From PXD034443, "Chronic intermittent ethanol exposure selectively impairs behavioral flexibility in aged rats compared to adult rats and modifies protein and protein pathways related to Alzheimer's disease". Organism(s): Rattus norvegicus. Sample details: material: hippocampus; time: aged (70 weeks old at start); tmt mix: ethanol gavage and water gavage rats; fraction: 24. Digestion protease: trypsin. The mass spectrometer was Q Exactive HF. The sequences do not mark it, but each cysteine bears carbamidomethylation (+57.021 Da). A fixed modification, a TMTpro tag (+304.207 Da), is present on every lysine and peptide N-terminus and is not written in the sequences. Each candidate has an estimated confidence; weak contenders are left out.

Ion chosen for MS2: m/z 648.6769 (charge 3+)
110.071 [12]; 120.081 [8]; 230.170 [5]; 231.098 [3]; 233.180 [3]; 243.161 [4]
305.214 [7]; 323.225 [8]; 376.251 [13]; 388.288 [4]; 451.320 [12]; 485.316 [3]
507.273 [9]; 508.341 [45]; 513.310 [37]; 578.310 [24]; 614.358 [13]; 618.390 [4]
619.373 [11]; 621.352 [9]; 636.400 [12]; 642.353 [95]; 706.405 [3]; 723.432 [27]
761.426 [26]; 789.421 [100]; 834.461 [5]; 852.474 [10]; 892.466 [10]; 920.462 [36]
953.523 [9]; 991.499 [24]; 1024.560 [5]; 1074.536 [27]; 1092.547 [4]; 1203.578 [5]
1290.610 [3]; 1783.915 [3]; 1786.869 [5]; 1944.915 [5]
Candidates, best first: {"AHEFMATESQGK": "99%"}
Modifications: only the fixed ones | Theoretical neutral mass: 1943.0068 Da | Error: +1.1 ppm | Bond coverage: 11 of 11 | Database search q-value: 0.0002 | Species: Rattus norvegicus | Precursor neutral mass: 1943.009 Da | Order taken from the database: none
Peaks accounted for: 451.32 (y1); 508.34 (y2); 636.40 (y3); 723.43 (y4); 852.47 (y5); 953.52 (y6); 1024.56 (y7); 376.25 (b1); 513.31 (b2); 642.35 (b3); 789.42 (b4); 920.46 (b5); 991.50 (b6); 1092.55 (b7); 618.39 (y3-H2O); 619.37 (y3-NH3); 706.41 (y4-NH3); 834.46 (y5-H2O); 1074.54 (b7-H2O); 1203.58 (b8-H2O); 1290.61 (b9-H2O); 485.32 (a2); 614.36 (a3); 761.43 (a4); 892.47 (a5); 231.10 (internal TE); 110.07 (imm(H)); 120.08 (imm(F)); 305.21 (intact tag)